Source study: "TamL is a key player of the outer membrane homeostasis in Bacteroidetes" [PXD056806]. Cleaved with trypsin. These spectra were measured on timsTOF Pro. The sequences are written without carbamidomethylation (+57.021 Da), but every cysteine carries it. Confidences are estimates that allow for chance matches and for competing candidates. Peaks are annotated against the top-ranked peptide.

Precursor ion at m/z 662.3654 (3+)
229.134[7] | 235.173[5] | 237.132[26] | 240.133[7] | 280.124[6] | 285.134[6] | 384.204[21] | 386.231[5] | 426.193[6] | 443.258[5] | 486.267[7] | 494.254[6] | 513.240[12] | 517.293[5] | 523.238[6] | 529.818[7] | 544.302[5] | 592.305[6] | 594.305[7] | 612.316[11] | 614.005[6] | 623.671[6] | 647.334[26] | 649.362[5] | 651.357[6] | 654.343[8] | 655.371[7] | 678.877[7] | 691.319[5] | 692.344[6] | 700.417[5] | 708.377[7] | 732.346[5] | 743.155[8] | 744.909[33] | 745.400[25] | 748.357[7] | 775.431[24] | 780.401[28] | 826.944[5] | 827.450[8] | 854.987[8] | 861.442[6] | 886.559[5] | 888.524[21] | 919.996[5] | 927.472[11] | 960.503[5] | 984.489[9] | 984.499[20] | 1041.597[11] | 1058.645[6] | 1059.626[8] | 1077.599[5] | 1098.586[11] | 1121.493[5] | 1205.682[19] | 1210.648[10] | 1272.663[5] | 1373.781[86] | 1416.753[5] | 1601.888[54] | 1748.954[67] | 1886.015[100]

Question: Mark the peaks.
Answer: b2 (237.132); int HF (285.134); b3 (384.204); y4-H2O (443.258); y10++ (529.818); b5-H2O (594.305); b5 (612.316); y6 (647.334); y13-NH3++ (678.877); y14++ (744.909); y7 (775.431); b7 (780.401); b15++ (826.944); b15++ isotope (827.450); y8 (888.524); b17++ (919.996); b8 (927.472); b9 (984.489); y10-NH3 (1041.597); y11 (1205.682); b11 (1210.648); y13 (1373.781); y15 (1601.888); y16 (1748.954); y17 (1886.015)

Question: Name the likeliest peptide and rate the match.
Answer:
1) VHFIDPAFGLLKGEQVSK (prob. 99%)

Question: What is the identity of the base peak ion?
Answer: The ion observed at m/z 1886.015 is y17. It represents the last 17 residues (HFIDPAFGLLKGEQVSK), charge 1+.

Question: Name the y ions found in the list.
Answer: y6, y7, y8, y10, y11, y13, y14, y15, y16 and y17.

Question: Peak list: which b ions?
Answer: b2, b3, b5, b7, b8, b9, b11, b15 and b17.

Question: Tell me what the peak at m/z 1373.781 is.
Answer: The annotation at m/z 1373.781 is y13, which stands for the last 13 residues (PAFGLLKGEQVSK), charge 1+.